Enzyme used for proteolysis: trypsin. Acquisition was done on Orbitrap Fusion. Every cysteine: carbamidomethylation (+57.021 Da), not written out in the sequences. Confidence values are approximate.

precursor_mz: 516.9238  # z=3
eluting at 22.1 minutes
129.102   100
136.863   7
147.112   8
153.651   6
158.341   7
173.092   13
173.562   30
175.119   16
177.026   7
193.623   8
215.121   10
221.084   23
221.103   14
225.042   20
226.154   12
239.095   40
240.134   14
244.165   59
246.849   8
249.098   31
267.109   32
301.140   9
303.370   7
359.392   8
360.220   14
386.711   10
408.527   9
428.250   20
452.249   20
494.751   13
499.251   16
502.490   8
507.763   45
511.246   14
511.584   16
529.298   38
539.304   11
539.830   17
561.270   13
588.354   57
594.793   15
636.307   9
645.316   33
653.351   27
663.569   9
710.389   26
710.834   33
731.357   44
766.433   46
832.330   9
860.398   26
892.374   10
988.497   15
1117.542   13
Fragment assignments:
129.102: y1-H2O
147.112: y1
226.154: y2-H2O
244.165: y2
428.250: y4
494.751: y9++
511.246: precursor-NH3+++
511.584: precursor-NH3+++ 13C
529.298: y5
561.270: b5
594.793: y11++
636.307: y12-H2O++
645.316: y12++
710.834: y13++
731.357: y7
860.398: y8
988.497: y9
1117.542: y10
Match: KMTAEKESDTPSPK 99%
Molecular formula: C64H109N17O25S
Precursor error: -0.4 ppm
Cleavages seen: 11 of 13
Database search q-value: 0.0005
Measured neutral mass: 1547.750 Da
Stretches of unproven order: S8-D9, P11-S12